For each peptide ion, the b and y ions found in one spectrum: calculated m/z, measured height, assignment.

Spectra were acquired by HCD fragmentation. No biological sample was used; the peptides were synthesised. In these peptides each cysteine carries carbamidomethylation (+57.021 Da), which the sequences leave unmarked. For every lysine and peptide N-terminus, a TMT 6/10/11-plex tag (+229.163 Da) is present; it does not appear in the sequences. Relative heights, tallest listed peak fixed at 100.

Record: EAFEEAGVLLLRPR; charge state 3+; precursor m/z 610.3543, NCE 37
<pre>
175.119|34 [y1]
214.640|4 [y3 2+]
271.182|9 [y4 2+]
272.172|55 [y2]
327.724|18 [y5 2+]
359.213|28 [b1]
384.266|44 [y6 2+]
428.273|15 [y3]
430.250|38 [b2]
433.800|16 [y7 2+]
462.311|23 [y8 2+]
497.830|83 [y9 2+]
541.357|38 [y4]
562.351|35 [y10 2+]
577.318|61 [b3]
626.872|9 [y11 2+]
654.441|46 [y5]
700.406|14 [y12 2+]
706.361|83 [b4]
735.925|38 [y13 2+]
767.525|46 [y6]
779.446|20 [b12 2+]
827.972|18 [b13 2+]
835.404|77 [b5]
866.593|5 [y7]
906.441|16 [b6]
923.615|14 [y8]
963.462|100 [b7]
994.652|7 [y9]
1062.531|32 [b8]
1123.695|3 [y10]
1175.615|9 [b9]
1252.737|2 [y11]
1288.699|2 [b10]
1401.783|1 [b11]
</pre>

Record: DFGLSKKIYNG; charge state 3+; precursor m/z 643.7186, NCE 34
<pre>
190.082|3 [y2]
345.197|100 [b1]
492.266|17 [b2]
549.287|23 [b3]
553.834|20 [b6 2+]
662.371|23 [b4]
690.934|7 [y8 2+]
719.445|17 [y9 2+]
732.463|13 [b7 2+]
749.403|10 [b5]
789.005|10 [b8 2+]
792.979|60 [y10 2+]
823.488|7 [y5]
</pre>

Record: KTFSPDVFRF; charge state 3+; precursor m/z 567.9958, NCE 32
<pre>
461.792|2 [b4 2+]
567.832|18 [b6 2+]
568.324|100 [y4]
617.366|3 [b7 2+]
690.900|1 [b8 2+]
780.404|1 [y6]
867.436|1 [y7]
</pre>

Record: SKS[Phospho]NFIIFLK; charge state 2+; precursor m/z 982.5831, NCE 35
<pre>
317.202|7 [b1]
376.276|100 [y1]
489.360|48 [y2]
551.789|4 [b5 2+]
608.331|10 [b6 2+]
636.428|78 [y3]
664.873|11 [b7 2+]
674.460|25 [b2]
738.407|7 [b8 2+]
749.512|44 [y4]
862.596|12 [y5]
1009.665|12 [y6]
1123.708|22 [y7]
1215.654|8 [b6]
1328.738|6 [b7]
1475.806|5 [b8]
</pre>